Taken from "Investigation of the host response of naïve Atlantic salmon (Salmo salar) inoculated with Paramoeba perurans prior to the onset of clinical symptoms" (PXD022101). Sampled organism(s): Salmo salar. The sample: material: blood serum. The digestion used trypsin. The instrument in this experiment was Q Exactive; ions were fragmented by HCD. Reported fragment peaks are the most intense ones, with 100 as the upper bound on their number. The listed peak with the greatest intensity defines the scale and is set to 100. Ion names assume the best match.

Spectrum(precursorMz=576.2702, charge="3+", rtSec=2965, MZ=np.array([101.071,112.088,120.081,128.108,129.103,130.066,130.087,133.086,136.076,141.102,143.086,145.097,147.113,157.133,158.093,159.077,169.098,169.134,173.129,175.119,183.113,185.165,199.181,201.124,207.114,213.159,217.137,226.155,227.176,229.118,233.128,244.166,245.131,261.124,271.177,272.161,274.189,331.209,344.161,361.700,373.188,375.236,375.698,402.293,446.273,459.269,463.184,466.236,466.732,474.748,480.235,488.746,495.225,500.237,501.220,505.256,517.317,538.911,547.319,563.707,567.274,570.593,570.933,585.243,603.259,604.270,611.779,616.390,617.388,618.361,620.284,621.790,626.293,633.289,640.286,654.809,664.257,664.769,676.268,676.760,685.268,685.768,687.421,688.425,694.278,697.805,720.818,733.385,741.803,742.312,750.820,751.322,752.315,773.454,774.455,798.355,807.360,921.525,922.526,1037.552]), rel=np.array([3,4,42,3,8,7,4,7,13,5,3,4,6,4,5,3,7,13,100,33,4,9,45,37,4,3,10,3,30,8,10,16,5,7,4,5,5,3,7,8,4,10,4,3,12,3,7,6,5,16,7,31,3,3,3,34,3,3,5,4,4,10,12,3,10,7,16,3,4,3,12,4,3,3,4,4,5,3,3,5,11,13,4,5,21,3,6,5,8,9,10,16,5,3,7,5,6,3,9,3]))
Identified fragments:
175.119 y1 +R
505.256 y4 +GC(cam)I
620.284 y5 +D
751.322 y6 +M
694.278 y11 2+
463.184 y11 3+
750.820 y12 2+ +L
807.360 y13 2+ +L
227.176 b2 +LL
158.093 y1-NH3
271.177 y2-NH3
603.259 y5-NH3
563.707 y9-NH3 2+
685.268 y11-H2O 2+
685.768 y11-NH3 2+
742.312 y12-NH3 2+
798.355 y13-H2O 2+
199.181 a2
570.593 precursor-NH3 3+
373.188 int. PFQ
101.071 Imm-Q
112.088 Imm-R-NH3
120.081 Imm-F
570.933 precursor-NH3 3+ isotope
Top candidate: LLLPFQPEMDGC(cam)IR and a calcium ion in place of two protons (+37.947 Da), position not fixed by the fragments, 0.90